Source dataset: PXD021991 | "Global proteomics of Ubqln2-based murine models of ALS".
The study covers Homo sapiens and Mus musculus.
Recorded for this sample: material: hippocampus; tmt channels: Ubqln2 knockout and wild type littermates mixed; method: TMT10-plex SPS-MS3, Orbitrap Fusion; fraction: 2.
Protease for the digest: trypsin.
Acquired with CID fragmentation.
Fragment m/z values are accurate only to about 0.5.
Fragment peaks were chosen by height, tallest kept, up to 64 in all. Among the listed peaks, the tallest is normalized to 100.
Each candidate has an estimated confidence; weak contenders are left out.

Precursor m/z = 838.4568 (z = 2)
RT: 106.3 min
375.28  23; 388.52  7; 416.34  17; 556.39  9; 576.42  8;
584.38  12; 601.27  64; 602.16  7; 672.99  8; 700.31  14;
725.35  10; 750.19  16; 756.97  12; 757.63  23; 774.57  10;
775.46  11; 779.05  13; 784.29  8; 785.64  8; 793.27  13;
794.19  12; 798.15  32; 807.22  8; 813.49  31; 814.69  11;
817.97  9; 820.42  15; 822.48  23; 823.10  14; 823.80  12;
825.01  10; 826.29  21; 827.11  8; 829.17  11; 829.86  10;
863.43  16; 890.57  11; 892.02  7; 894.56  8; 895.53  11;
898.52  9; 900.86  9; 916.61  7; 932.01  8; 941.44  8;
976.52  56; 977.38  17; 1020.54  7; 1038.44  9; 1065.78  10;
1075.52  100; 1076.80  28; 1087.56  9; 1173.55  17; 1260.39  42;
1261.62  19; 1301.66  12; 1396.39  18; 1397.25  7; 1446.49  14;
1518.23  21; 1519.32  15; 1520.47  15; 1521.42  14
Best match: (tmt)-WSSC(cam)ILVPESIR (confidence 99%)
PTMs: a TMT 6/10/11-plex tag on the N-terminus and carbamidomethylation on C4
Elemental formula: C72[13C]4H123N18[15N]O21S
Error: +1.4 ppm
Bond coverage: 7 of 11
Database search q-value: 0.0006
Source protein: Thrombospondin type-1 domain-containing protein 7B (Thsd7b, Q6P4U0)
Location: 805-816
Explained peaks:
375.28	y3
601.27	y5
700.31	y6
813.49	y7
1173.55	y10
1260.39	y11
416.34	b1
750.19	b4
863.43	b5
976.52	b6
1075.52	b7
1301.66	b9
602.16	y5 M+1
814.69	y7 M+1
977.38	b6 M+1